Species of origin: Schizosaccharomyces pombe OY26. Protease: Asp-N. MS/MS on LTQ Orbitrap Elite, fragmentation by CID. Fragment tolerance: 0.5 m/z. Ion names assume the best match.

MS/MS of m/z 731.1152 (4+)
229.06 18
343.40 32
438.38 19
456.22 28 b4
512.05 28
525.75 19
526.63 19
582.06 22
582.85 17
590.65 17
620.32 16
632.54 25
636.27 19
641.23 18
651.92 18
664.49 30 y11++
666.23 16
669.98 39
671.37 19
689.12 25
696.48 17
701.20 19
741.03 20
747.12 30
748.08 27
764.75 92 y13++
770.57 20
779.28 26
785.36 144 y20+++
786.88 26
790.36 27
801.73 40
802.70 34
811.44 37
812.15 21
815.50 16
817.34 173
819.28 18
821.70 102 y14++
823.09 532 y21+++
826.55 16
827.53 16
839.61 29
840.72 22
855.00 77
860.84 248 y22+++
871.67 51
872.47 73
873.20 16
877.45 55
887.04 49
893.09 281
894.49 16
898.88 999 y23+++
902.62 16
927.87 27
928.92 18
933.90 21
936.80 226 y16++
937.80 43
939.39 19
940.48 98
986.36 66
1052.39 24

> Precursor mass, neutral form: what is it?
By the relation M = (m/z − 1.00728) × 4, M is 2920.432 Da.

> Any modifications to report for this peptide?
Yes, report oxidation on M17.

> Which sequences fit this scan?
  DLNILNHMVETNAEYLM[Oxidation]ELTNKTKA - 98%

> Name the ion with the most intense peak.
The identity of the m/z 898.88 peak is y23+++: the last 23 residues (NILNHMVETNAEYLMELTNKTKA), charge 3+.

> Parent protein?
Probable UTP--glucose-1-phosphate uridylyltransferase (fyu1, P78811), residues 259 to 283.

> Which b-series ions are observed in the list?
b4.